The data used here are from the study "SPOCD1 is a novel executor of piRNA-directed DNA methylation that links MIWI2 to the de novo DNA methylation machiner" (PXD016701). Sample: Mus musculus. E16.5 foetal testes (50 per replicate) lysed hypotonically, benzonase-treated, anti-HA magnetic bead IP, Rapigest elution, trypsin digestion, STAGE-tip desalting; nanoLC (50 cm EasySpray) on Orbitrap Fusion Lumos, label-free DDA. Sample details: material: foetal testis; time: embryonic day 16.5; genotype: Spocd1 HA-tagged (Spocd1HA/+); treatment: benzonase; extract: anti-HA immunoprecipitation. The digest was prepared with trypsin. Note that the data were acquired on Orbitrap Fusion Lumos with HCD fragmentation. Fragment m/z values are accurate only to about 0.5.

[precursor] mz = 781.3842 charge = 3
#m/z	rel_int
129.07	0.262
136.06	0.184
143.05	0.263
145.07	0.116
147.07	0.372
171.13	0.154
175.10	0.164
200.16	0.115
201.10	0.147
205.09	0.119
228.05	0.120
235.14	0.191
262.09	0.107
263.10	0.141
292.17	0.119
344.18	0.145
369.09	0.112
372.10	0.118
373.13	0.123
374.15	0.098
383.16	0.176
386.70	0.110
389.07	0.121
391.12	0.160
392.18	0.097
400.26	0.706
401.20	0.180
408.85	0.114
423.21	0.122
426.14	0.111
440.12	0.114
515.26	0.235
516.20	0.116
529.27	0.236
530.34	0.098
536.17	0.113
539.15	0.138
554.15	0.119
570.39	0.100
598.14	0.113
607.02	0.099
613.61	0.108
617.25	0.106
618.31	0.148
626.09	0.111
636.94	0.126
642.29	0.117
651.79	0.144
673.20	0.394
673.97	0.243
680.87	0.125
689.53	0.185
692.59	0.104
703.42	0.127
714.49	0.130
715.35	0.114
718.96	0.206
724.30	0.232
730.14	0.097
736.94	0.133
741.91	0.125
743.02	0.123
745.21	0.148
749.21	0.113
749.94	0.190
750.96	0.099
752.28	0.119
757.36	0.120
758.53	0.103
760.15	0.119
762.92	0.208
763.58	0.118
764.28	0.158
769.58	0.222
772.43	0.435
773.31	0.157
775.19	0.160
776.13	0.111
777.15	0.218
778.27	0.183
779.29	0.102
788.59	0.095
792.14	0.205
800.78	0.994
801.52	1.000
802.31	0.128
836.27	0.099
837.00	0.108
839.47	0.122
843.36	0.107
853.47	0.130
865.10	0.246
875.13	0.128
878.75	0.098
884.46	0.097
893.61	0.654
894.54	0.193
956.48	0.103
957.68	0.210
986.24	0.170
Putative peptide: GLGGSGGAGGAPGTPYELAKEDPQR
Confidence: very strong, 99%
Mods: none
Error: +0.4 ppm
Cleavages seen: 15 of 24
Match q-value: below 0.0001
Organism: Mus musculus
Measured neutral mass: 2341.131 Da
Order not shown by the fragments: G1-L2, G4-S5, G7-A8, G10-A11, G13-T14, P15-E17, K20-E21, P23-Q24
Peak identities: 136.06 [imm(Y)] | 171.13 [b2] | 175.10 [y1] | 200.16 [a3] | 228.05 [b3] | 400.26 [y3] | 401.20 [y3 isotope] | 515.26 [y4] | 673.20 [y11^2] | 772.43 [y6] | 773.31 [y6 isotope] | 800.78 [y14^2] | 839.47 [b12] | 843.36 [y7] | 865.10 [y16^2] | 893.61 [y17^2] | 956.48 [y8] | 957.68 [y19^2] | 986.24 [y20^2]